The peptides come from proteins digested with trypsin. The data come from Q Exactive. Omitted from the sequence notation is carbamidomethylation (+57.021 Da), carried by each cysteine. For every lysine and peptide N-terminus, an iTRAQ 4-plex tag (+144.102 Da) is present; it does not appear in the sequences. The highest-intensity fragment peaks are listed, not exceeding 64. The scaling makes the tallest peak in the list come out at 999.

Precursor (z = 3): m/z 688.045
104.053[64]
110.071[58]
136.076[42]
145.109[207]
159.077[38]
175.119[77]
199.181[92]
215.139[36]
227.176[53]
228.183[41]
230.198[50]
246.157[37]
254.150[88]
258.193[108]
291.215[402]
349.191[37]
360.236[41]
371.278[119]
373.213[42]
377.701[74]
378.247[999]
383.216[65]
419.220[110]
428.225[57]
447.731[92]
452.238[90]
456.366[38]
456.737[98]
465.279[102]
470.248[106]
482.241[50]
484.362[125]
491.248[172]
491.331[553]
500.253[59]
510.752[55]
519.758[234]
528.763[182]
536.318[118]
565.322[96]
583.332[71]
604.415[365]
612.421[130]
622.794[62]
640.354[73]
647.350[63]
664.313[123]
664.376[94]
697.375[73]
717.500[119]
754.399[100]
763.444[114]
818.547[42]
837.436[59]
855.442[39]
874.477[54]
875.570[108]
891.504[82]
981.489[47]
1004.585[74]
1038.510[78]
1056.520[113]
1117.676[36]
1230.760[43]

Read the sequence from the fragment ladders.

Since the precursor at m/z 688.045 has charge 3+, its neutral mass is 2061.113 Da.

y ions: C-terminus first, starting mass water plus a proton (19.018):
y1 291.215: +272.197 = K(+144.10)
y2 378.247: +87.032 = S
y3 491.331: +113.084 = L/I
y4 604.415: +113.084 = L/I
y5 717.500: +113.085 = L/I
y6 818.547: +101.047 = T
y7 875.570: +57.023 = G
Gap between the last y ion and the whole peptide (MH+): 1186.55 = a gap that this step does not resolve

b series, read from the N-terminus, beginning at a proton (1.007):
b1 246.157: +245.150 = T with the terminal +144.10
b2 383.216: +137.059 = H
b3 470.248: +87.032 = S
b4 583.332: +113.084 = L/I
b5 640.354: +57.022 = G
b6 697.375: +57.021 = G
b7 754.399: +57.024 = G
b8 855.442: +101.043 = T
b(n) 1056.520: +201.078 = a gap (could be N + S, in either order)

From b 1056.520, y 875.570 and the neutral mass: 131.04 = M

So far the sequence reads THSLGGGT[gap 201.078]MGTLLLSK, with masses in place of the unread parts. L is written for L/I.

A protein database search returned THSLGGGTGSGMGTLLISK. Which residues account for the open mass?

201.078 Da is GSG, whose residues add up to 201.075.
Peptide mass: 2061.113 Da (calculated).

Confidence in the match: 99%
Fragment matches: 104.053 is immonium M, 110.071 is immonium H, 145.109 is tag ion, 159.077 is int GT, 199.181 is int LL-CO, 215.139 is int TL, 227.176 is int LL, 246.157 is b1, 291.215 is y1, 349.191 is b6²⁺, 360.236 is y2-H2O, 377.701 is b7²⁺, 378.247 is y2, 383.216 is b2, 419.220 is b8-H2O²⁺, 428.225 is b8²⁺, 447.731 is b9-H2O²⁺, 452.238 is b3-H2O, 456.737 is b9²⁺, 470.248 is b3, 491.248 is b10-H2O²⁺, 491.331 is y3, 500.253 is b10²⁺, 519.758 is b11-H2O²⁺, 528.763 is b11²⁺, 565.322 is b4-H2O, 583.332 is b4, 604.415 is y4, 622.794 is b13²⁺, 640.354 is b5, 664.313 is b14-H2O²⁺, 697.375 is b6, 717.500 is y5, 754.399 is b7, 818.547 is y6, 837.436 is b8-H2O, 855.442 is b8, 875.570 is y7, 981.489 is b10-H2O, 1038.510 is b11-H2O, 1056.520 is b11